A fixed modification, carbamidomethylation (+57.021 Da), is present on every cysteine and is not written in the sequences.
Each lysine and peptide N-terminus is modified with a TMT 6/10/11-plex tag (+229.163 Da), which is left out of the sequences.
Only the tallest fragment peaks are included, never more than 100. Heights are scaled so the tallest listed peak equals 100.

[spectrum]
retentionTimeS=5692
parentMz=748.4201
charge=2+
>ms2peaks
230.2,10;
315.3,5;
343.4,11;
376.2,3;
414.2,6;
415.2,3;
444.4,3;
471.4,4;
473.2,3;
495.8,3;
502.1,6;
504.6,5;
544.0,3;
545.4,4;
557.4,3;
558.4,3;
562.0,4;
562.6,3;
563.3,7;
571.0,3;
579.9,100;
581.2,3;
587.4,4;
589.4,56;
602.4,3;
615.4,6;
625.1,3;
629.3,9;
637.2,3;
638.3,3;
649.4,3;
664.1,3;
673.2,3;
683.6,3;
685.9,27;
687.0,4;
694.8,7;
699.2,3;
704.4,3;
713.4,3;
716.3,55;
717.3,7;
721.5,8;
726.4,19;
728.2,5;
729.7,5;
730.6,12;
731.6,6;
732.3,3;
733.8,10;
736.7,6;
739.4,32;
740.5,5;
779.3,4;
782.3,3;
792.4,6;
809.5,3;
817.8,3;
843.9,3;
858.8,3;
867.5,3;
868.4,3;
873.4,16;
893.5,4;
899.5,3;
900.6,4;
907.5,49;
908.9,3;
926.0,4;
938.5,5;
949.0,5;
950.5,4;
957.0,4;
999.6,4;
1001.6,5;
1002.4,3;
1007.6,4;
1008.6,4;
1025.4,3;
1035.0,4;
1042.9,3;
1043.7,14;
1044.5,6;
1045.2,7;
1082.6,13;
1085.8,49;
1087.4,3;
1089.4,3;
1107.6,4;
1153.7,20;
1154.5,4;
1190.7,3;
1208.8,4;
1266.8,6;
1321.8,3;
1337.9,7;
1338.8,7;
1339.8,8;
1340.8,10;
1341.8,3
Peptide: LAGSAYDTVTLR
P(correct): 0.99
Close rivals: none
Calculated mass: 1494.8245 Da
Precursor mass error: +0.8 ppm
Explained intensity: 29%
Cleavages seen: 10 of 11
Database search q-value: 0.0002
Taxon: Paratrimastix pyriformis
Observed mass: 1494.826 Da
Residues whose order the peaks leave open: T8-V9
Ions assigned: 589.4 (y5), 704.4 (y6), 867.5 (y7), 938.5 (y8), 1082.6 (y10), 1153.7 (y11), 343.4 (b1), 471.4 (b3), 558.4 (b4), 629.3 (b5), 792.4 (b6), 907.5 (b7), 1107.6 (b9), 1208.8 (b10), 1321.8 (b11), 1007.6 (y9-H2O), 1190.7 (b10-H2O), 315.3 (a1), 739.4 (prec-H2O²⁺), 1154.5 (y11 M+1)

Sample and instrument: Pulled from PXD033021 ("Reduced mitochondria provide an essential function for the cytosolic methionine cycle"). Biological source: Paratrimastix pyriformis. Sample details: material: cells; tmt channels: differential centrifugation subcellular fractions (LOPIT). The proteins were cleaved with trypsin. MS2 spectra: CID, acquired on Orbitrap Fusion. Fragments were measured at unit resolution, so match them within 0.5 m/z.